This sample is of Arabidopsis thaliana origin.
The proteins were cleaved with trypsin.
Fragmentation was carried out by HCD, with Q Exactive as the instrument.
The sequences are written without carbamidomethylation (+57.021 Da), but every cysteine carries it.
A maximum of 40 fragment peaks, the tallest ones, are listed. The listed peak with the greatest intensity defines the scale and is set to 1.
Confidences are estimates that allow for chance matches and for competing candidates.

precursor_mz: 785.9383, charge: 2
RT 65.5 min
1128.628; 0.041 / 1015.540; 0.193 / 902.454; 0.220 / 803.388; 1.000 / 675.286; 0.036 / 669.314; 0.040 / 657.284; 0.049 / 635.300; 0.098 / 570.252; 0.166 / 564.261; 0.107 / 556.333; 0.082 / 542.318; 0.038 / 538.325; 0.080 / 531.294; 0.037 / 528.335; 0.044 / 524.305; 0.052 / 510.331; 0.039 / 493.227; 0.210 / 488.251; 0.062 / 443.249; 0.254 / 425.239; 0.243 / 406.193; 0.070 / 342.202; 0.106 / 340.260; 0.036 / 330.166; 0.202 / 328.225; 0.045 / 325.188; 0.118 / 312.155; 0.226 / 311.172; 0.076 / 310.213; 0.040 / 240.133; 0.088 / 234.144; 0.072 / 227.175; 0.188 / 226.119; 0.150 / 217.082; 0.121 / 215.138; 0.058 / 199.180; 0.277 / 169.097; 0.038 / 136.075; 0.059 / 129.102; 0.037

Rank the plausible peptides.
LLDTILVPAAASGDSK (prob. 99%)

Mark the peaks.
234.144 is y2 | 406.193 is y4 | 493.227 is y5 | 564.261 is y6 | 635.300 is y7 | 803.388 is y9 | 902.454 is y10 | 1015.540 is y11 | 1128.628 is y12 | 227.175 is b2 | 342.202 is b3 | 443.249 is b4 | 556.333 is b5 | 129.102 is y1-H2O | 425.239 is b4-H2O | 538.325 is b5-H2O | 199.180 is a2 | 528.335 is a5 | 169.097 is internal PA | 215.138 is internal TI | 217.082 is internal DT | 240.133 is internal PAA | 310.213 is internal LVP | 311.172 is internal PAAA | 312.155 is internal LDT-H2O | 328.225 is internal TIL | 330.166 is internal LDT